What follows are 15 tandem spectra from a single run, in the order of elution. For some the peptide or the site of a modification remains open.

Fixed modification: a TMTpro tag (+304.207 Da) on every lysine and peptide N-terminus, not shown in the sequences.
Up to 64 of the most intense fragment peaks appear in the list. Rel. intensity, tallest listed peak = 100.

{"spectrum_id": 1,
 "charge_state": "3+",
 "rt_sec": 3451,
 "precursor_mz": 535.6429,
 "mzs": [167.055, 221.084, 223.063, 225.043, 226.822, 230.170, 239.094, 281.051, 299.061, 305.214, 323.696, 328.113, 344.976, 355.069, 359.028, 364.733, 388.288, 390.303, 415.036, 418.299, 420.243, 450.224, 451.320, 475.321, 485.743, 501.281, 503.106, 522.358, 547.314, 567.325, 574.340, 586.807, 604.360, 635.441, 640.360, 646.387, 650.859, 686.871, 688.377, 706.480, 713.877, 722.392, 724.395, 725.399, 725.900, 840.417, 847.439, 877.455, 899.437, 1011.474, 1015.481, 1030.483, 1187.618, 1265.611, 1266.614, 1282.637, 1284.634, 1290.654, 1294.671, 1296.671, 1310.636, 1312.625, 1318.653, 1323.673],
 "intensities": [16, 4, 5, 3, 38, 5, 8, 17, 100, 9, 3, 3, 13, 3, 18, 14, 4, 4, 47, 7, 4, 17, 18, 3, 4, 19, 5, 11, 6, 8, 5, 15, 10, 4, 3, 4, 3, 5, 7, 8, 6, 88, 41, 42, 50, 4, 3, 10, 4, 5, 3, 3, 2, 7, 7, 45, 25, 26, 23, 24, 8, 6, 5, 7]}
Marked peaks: 451.320 = y1, 522.358 = y2, 635.441 = y3, 706.480 = y4, 501.281 = y7(2+), 1187.618 = y9, 418.299 = b1, 475.321 = b2, 604.360 = b3, 899.437 = b6, 390.303 = a1, 305.214 = intact tag
Call: LGETGDAIAK with a sodium ion in place of a proton (+21.982 Da); the site is not settled
ID confidence: uncertain

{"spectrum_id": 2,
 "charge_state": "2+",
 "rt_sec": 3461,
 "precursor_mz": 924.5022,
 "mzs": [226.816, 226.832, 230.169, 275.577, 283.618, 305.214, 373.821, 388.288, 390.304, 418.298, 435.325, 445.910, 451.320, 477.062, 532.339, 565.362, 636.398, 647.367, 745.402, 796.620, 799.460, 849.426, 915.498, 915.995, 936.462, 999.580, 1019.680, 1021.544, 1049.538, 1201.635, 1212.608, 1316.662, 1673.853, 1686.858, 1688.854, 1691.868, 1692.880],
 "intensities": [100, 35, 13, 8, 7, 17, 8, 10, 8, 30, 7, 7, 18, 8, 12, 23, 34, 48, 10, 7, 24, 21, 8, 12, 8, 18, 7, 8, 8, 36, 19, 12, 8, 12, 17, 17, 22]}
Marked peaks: 451.320 = y1, 565.362 = y2, 636.398 = y3, 799.460 = y4, 999.580 = y6, 1201.635 = y8, 1316.662 = y9, 418.298 = b1, 532.339 = b2, 647.367 = b3, 849.426 = b5, 936.462 = b6, 1049.538 = b7, 1212.608 = b8, 390.304 = a1, 1021.544 = a7, 915.498 = precursor-18(2+), 915.995 = precursor-17(2+), 305.214 = intact tag
Call: INN(deam)SDSLYANK
ID confidence: secure
Mods: deamidation on N3; Calculated mass: 1846.9922 Da; Taxon: Bdellovibrio bacteriovorus

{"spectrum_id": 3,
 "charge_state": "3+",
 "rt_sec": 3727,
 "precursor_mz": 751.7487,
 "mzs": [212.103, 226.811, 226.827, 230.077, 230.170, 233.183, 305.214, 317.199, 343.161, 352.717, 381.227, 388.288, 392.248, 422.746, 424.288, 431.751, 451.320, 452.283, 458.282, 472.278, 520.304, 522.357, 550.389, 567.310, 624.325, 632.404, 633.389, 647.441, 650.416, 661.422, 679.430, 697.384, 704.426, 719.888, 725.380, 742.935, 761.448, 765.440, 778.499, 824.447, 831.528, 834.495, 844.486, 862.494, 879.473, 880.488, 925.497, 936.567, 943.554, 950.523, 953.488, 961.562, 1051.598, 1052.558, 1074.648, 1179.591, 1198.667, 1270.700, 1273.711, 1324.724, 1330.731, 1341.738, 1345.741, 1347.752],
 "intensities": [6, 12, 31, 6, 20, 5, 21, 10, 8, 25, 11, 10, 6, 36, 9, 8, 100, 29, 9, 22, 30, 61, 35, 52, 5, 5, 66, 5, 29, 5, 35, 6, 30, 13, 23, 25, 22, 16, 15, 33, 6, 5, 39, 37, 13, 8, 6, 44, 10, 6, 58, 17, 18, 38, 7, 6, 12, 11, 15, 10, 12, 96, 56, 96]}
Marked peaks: 451.320 = y1, 522.357 = y2, 650.416 = y3, 765.440 = y4, 950.523 = y6, 1179.591 = y8, 392.248 = b1, 520.304 = b3, 633.389 = b4, 704.426 = b5, 761.448 = b6, 862.494 = b7, 961.562 = b8, 1074.648 = b9, 632.404 = y3-18, 317.199 = y3-17(2+), 844.486 = b7-18, 943.554 = b8-18, 834.495 = a7, 343.161 = internal LND, 305.214 = intact tag
Call: SGALAGTVLNDANN(deam)QAK
ID confidence: secure
Mods: deamidation on N14; Calculated mass: 2252.2258 Da

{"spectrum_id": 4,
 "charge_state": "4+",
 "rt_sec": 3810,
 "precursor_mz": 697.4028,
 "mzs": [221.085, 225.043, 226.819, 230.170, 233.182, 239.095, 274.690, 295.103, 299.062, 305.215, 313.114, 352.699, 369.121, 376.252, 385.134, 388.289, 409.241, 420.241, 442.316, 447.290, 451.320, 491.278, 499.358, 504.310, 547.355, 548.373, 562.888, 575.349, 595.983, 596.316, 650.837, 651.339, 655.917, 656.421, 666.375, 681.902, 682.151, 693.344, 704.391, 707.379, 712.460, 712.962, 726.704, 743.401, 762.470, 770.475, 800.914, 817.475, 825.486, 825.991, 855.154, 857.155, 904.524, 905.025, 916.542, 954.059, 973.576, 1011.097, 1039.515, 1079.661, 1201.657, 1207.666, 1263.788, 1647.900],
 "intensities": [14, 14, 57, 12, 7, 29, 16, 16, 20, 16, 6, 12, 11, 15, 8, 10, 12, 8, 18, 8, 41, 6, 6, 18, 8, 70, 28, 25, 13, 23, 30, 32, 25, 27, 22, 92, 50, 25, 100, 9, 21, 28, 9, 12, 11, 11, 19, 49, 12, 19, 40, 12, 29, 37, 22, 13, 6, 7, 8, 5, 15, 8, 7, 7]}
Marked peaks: 451.320 = y1, 442.316 = y2(2+), 562.888 = y4(2+), 376.252 = b1, 447.290 = b2, 504.310 = b3, 575.349 = b4, 704.391 = b5, 817.475 = b6, 916.542 = b7, 547.355 = a4, 305.215 = intact tag
Call: AAGAELVGMEDLAEQIKK picked at isotope +1
ID confidence: secure
Mods: only the fixed ones; Calculated mass: 2784.5877 Da

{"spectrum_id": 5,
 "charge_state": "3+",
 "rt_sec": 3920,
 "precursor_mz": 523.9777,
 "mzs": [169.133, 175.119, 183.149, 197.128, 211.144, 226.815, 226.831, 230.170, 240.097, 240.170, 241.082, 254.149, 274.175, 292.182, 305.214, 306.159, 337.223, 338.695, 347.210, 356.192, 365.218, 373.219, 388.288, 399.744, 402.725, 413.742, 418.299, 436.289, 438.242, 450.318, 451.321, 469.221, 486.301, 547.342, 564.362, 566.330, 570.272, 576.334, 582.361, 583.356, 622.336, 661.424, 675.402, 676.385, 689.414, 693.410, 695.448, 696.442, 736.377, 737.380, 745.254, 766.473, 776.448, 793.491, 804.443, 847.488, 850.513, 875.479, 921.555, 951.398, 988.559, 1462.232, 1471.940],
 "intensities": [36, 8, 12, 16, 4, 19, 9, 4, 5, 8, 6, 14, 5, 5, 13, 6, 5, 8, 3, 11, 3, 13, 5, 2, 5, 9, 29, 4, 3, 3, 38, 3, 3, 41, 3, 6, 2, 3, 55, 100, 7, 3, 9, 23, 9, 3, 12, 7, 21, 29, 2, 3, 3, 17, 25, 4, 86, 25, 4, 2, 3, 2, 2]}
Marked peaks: 451.321 = y1, 582.361 = y2, 695.448 = y3, 418.299 = b1, 547.342 = b2, 676.385 = b3, 804.443 = b4, 875.479 = b5, 988.559 = b6, 776.448 = a4, 847.488 = a5, 305.214 = intact tag
Call: LEQ(deam)QALMK
ID confidence: probable
Mods: deamidation on Q3; Calculated mass: 1568.9093 Da

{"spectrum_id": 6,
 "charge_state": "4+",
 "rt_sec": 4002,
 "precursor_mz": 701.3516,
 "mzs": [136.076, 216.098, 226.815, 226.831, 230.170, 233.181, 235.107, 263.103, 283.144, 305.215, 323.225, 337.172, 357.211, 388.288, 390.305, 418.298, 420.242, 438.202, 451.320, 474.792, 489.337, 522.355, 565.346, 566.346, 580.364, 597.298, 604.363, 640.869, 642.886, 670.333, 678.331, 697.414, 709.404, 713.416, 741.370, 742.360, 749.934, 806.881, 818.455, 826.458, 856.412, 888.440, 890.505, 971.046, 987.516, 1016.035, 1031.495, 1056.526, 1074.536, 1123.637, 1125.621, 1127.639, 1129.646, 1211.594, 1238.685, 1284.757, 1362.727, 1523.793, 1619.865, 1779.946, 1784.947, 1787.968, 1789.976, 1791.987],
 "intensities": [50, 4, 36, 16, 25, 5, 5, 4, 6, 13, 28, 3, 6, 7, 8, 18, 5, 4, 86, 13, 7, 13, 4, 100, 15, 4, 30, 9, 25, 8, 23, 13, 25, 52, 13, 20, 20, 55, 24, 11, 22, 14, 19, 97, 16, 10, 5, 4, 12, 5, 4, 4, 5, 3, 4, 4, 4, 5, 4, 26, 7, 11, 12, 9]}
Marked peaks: 451.320 = y1, 566.346 = y2, 713.416 = y3, 357.211 = y3(2+), 420.242 = b1, 741.370 = b4, 888.440 = b5, 987.516 = b6, 1074.536 = b7, 678.331 = b9(2+), 742.360 = b10(2+), 806.881 = b11(2+), 856.412 = b12(2+), 1056.526 = b7-18, 216.098 = internal GTG, 235.107 = internal FD-28, 263.103 = internal FD, 136.076 = immonium Y, 305.215 = intact tag
Call: DGYTFVSH(ox)QQEVGTGYFDK
ID confidence: favoured

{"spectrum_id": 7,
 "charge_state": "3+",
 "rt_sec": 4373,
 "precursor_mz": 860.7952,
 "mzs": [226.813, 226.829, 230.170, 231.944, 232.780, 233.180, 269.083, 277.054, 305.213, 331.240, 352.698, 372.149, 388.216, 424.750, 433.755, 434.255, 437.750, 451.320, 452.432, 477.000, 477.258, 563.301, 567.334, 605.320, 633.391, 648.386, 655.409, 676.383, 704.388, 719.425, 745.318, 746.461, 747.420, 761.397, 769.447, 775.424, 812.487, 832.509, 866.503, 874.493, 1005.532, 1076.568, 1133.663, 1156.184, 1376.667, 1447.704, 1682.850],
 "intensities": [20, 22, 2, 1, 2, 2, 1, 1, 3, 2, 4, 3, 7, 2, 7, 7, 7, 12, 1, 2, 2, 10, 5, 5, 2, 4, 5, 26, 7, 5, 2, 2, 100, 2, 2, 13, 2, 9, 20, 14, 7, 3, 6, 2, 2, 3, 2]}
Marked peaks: 451.320 = y1, 655.409 = y3, 769.447 = y4, 866.503 = y5, 433.755 = y5(2+), 1133.663 = y8, 567.334 = y8(2+), 477.258 = b2, 605.320 = b3, 704.388 = b4, 775.424 = b5, 874.493 = b6, 1005.532 = b7, 1076.568 = b8, 1376.667 = b11, 1447.704 = b12, 372.149 = internal AN(deam)GQ, 305.213 = intact tag, 434.255 = y5(2+) M+1
Call: GDQVAVMAN(deam)GQAPGLPNGFK
ID confidence: probable
Not ruled out: GDQVAVMANGQ(deam)APGLPNGFK [outside chance]
Mods: deamidation on N9; Calculated mass: 2579.3663 Da

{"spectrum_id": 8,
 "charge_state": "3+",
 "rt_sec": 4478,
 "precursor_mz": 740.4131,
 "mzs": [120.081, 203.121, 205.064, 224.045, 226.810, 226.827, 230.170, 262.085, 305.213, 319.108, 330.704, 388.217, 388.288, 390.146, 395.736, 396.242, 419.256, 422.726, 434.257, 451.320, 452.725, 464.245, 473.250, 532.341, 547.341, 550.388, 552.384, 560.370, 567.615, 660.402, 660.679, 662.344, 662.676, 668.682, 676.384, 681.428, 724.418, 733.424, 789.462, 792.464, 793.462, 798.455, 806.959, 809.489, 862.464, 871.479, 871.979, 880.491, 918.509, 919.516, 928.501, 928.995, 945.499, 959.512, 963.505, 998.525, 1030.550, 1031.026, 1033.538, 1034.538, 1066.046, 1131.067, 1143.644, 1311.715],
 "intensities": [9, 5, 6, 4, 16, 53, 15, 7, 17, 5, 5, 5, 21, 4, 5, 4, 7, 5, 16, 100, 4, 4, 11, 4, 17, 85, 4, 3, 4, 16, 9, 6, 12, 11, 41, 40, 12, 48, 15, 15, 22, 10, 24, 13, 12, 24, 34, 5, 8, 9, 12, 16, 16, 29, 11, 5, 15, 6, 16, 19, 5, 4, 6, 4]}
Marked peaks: 330.704 = y6(2+), 388.217 = y7(2+), 959.512 = y9, 1030.550 = y10, 1143.644 = y11, 419.256 = b1, 532.341 = b2, 660.402 = b3, 862.464 = b5, 963.505 = b6, 422.726 = y8-18(2+), 945.499 = b6-18, 305.213 = intact tag
Call: NLQDSTLIAPSDGTLLTR
ID confidence: probable
Mods: only the fixed ones; Calculated mass: 2218.2130 Da; Cleavage: one end was not made by the enzyme

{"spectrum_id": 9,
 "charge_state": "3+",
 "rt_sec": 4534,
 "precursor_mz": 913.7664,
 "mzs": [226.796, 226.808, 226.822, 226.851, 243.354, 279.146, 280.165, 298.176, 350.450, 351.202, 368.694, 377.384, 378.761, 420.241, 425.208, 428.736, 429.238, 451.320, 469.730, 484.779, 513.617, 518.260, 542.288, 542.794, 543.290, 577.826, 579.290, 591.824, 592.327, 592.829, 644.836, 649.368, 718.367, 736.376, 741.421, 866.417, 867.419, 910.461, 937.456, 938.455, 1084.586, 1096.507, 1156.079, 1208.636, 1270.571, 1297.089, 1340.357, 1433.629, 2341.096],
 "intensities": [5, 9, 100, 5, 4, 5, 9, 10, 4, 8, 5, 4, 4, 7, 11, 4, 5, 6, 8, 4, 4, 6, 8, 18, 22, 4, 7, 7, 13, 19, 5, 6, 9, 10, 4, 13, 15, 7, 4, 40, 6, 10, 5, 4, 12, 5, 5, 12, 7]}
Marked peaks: 579.290 = y5, 866.417 = y7, 1096.507 = y9, 1270.571 = y11, 1433.629 = y12, 420.241 = b1, 736.376 = b5, 867.419 = b6, 938.455 = b7, 718.367 = b5-18, 910.461 = a7, 280.165 = internal PLS-18, 298.176 = internal PLS
Call: N(deam)ASGTMAPLSAYSSTEWTYGSPR
ID confidence: probable
Mods: deamidation on N1; Calculated mass: 2738.2819 Da

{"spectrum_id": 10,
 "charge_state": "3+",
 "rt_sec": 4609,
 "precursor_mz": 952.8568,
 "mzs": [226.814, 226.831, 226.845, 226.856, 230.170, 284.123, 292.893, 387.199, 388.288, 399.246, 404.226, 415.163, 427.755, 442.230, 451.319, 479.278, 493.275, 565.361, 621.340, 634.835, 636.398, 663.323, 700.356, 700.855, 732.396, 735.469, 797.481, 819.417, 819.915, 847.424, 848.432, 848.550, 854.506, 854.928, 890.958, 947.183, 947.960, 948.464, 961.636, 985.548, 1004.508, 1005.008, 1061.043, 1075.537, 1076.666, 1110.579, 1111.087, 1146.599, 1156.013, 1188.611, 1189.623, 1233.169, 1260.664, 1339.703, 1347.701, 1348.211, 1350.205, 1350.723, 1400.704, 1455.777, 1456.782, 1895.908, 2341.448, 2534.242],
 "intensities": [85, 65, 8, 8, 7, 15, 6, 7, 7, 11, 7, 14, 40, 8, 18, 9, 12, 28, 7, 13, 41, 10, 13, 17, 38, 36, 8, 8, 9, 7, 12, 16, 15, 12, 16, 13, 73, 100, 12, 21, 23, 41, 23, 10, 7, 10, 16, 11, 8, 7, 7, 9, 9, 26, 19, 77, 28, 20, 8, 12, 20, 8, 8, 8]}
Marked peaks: 451.319 = y1, 565.361 = y2, 636.398 = y3, 735.469 = y4, 848.550 = y5, 961.636 = y6, 1076.666 = y7, 663.323 = b9(2+), 819.417 = b12(2+), 854.928 = b13(2+), 947.960 = b15(2+), 1004.508 = b16(2+), 1061.043 = b17(2+), 1110.579 = b18(2+), 1188.611 = y19-17(2+), 819.915 = b12(2+) M+1, 948.464 = b15(2+) M+1, 1005.008 = b16(2+) M+1, 1111.087 = b18(2+) M+1
Call: SASNENFRDQLAAADIIVANK picked at isotope +1
ID confidence: secure
Mods: only the fixed ones; Calculated mass: 2854.5434 Da

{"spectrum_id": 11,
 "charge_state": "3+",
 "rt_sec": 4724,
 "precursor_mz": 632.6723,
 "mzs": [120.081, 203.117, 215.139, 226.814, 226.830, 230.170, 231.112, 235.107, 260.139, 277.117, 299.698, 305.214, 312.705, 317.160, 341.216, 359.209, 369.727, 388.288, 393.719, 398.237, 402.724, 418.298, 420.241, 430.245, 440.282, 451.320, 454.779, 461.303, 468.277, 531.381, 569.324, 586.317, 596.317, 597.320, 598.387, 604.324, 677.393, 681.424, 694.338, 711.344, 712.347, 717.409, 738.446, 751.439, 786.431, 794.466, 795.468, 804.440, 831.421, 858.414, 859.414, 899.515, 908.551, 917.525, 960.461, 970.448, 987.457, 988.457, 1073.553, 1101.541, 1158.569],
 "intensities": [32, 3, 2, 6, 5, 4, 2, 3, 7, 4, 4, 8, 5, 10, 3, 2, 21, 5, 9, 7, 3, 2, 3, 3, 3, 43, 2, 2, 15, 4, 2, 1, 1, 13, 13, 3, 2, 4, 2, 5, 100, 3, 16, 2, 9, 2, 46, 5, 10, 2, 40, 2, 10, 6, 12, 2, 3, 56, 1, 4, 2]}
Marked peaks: 451.320 = y1, 598.387 = y2, 299.698 = y2(2+), 681.424 = y3, 341.216 = y3(2+), 738.446 = y4, 369.727 = y4(2+), 795.468 = y5, 398.237 = y5(2+), 908.551 = y6, 454.779 = y6(2+), 468.277 = b1, 597.320 = b2, 712.347 = b3, 859.414 = b4, 988.457 = b5, 1101.541 = b6, 1158.569 = b7, 694.338 = b3-18, 970.448 = b5-18, 440.282 = a1, 569.324 = a2, 831.421 = a4, 960.461 = a5, 1073.553 = a6, 203.117 = internal T(-h2o)F-28, 231.112 = internal T(-h2o)F, 277.117 = internal FE, 120.081 = immonium F, 305.214 = intact tag
Call: YEDFELGGT(-h2o)FK
ID confidence: probable
Mods: dehydration on T9; Calculated mass: 1894.9962 Da

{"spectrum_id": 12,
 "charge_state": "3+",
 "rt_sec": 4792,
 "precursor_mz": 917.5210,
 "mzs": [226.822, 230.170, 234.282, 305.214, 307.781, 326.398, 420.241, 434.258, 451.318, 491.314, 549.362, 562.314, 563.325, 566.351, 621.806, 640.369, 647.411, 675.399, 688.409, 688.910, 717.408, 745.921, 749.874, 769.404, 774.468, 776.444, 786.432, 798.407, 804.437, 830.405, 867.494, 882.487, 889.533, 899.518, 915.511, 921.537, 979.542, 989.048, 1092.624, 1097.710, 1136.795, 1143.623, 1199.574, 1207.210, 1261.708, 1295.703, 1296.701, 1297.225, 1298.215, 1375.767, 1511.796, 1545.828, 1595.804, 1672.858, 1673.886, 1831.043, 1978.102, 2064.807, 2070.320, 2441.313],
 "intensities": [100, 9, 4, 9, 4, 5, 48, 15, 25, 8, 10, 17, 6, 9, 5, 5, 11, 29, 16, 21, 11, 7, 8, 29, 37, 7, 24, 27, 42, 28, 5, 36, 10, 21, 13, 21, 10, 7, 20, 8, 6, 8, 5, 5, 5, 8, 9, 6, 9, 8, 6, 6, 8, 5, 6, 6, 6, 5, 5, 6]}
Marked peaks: 451.318 = y1, 566.351 = y2, 1097.710 = y4, 549.362 = y4(2+), 688.409 = y6(2+), 745.921 = y7(2+), 915.511 = y10(2+), 989.048 = y11(2+), 434.258 = b1, 562.314 = b2, 675.399 = b3, 774.468 = b4, 921.537 = b5, 647.411 = a3, 1375.767 = precursor(2+), 305.214 = intact tag, 688.910 = y6(2+) M+1
Call: EQIVFPEIN(deam)YDKVDK
ID confidence: secure
Mods: deamidation on N9; Calculated mass: 2749.5360 Da; Taxon: Bdellovibrio bacteriovorus

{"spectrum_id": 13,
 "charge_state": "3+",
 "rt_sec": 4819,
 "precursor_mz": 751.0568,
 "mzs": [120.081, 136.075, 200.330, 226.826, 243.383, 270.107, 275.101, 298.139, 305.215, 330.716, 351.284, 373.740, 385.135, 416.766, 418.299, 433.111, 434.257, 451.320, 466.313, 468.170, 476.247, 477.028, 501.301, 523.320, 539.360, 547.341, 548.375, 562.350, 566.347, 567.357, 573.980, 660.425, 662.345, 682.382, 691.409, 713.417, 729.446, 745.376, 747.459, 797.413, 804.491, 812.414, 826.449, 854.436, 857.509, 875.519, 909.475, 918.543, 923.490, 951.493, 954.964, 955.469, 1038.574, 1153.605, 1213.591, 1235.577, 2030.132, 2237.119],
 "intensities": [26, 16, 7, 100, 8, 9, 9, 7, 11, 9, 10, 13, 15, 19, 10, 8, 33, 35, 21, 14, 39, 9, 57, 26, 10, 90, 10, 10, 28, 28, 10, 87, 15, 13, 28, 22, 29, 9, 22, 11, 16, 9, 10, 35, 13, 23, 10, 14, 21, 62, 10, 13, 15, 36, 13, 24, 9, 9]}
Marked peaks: -
Call: unidentified

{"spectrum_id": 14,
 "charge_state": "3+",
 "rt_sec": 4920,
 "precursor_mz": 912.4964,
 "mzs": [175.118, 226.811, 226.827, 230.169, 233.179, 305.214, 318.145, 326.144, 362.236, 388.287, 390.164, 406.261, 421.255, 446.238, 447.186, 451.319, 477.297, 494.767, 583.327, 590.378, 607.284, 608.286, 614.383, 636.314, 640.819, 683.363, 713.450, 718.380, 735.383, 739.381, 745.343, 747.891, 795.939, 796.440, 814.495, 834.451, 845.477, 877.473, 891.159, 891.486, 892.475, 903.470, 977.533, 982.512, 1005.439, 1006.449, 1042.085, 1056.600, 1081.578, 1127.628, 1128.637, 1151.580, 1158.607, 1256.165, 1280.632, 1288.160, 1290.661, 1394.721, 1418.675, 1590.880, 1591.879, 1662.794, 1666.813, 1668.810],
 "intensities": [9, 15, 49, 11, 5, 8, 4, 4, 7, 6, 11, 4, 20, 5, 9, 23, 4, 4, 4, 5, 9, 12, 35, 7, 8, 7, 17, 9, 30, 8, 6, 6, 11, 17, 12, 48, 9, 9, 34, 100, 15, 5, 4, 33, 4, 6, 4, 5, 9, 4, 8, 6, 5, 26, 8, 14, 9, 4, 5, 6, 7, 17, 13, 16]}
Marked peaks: 451.319 = y1, 614.383 = y2, 713.450 = y3, 814.495 = y4, 1056.600 = y6, 1127.628 = y7, 636.314 = b3, 735.383 = b4, 834.451 = b5, 1151.580 = b8, 1280.632 = b9, 318.145 = internal GPY, 390.164 = internal PYE, 447.186 = internal GPYE, 305.214 = intact tag, 1128.637 = y7 M+1
Call: DESVVGPYELTLANQTVYK picked at isotope +1
ID confidence: secure
Mods: only the fixed ones; Calculated mass: 2733.4722 Da; Taxon: Bdellovibrio bacteriovorus

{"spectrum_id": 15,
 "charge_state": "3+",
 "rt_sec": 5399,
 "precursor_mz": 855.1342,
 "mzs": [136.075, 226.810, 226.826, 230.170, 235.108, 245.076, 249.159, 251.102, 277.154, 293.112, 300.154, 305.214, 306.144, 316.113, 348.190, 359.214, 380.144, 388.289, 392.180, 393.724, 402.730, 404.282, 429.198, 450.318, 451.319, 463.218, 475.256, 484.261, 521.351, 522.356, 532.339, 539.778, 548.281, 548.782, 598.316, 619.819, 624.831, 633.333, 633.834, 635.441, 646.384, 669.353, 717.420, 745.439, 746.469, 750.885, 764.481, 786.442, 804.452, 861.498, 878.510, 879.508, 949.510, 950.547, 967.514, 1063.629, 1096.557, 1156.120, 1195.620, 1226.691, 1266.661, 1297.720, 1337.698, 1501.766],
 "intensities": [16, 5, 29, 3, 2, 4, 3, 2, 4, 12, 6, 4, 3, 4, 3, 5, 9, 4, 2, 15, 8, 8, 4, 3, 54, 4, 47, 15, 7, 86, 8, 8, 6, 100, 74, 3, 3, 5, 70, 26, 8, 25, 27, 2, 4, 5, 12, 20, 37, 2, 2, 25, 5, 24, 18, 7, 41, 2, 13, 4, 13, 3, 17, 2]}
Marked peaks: 451.319 = y1, 522.356 = y2, 635.441 = y3, 764.481 = y4, 879.508 = y5, 950.547 = y6, 1063.629 = y7, 1226.691 = y8, 1297.720 = y9, 404.282 = b1, 532.339 = b2, 646.384 = b3, 717.420 = b4, 804.452 = b5, 967.514 = b6, 1096.557 = b7, 1195.620 = b8, 1266.661 = b9, 1337.698 = b10, 746.469 = y4-18, 861.498 = y5-18, 786.442 = b5-18, 949.510 = b6-18, 235.108 = internal AY, 245.076 = internal DE, 249.159 = internal YL-28, 251.102 = internal SY, 277.154 = internal YL, 293.112 = internal YQ(deam), 300.154 = internal Q(deam)VA, 306.144 = internal AAY, 316.113 = internal ADE, 348.190 = internal AYL, 380.144 = internal SYQ(deam), 392.180 = internal YQ(deam)V, 429.198 = internal LADE, 463.218 = internal YQ(deam)VA, 136.075 = immonium Y, 305.214 = intact tag
Call: VQNASYQ(deam)VAAYLADEIAK
ID confidence: secure
Mods: deamidation on Q7; Calculated mass: 2562.3827 Da

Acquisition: The peptides result from digestion with trypsin. Recorded on Orbitrap Fusion Lumos.